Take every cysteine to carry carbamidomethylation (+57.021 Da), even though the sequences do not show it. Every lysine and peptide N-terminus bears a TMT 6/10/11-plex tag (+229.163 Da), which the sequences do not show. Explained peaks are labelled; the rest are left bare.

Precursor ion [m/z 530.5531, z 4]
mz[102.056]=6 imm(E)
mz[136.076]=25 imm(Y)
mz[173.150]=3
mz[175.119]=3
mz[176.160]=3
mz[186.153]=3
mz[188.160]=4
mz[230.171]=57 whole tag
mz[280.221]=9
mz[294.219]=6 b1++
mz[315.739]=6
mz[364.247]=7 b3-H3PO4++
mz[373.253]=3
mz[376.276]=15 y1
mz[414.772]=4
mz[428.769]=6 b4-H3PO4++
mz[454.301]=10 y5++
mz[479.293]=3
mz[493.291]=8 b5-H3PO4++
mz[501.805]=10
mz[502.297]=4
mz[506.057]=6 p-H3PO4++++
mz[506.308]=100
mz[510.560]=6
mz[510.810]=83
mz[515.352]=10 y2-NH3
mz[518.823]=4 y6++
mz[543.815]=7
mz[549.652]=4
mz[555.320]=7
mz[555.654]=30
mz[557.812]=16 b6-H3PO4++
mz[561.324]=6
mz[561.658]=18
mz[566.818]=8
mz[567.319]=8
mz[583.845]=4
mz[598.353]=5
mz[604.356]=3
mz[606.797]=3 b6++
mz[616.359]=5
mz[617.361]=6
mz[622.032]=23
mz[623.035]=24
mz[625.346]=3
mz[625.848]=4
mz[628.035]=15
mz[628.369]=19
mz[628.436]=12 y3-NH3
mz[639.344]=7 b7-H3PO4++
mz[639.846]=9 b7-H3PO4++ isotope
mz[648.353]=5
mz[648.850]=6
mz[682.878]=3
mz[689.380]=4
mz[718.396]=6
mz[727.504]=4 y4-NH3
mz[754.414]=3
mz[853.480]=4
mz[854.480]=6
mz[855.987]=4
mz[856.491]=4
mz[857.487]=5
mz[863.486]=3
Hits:
* KAS(+79.97)EEEYVIRK (confidence 99%)
Theoretical neutral mass: 2118.1695 Da
Mass error: +6.5 ppm
Bonds covered: 4 of 10
Neutral mass: 2118.183 Da
Order not fixed by the main ion series: A2-E5, Y7-R10

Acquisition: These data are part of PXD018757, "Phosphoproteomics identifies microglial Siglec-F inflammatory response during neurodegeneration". Biological source: Mus musculus. Proteolysis was carried out with trypsin. Fragmentation method: HCD.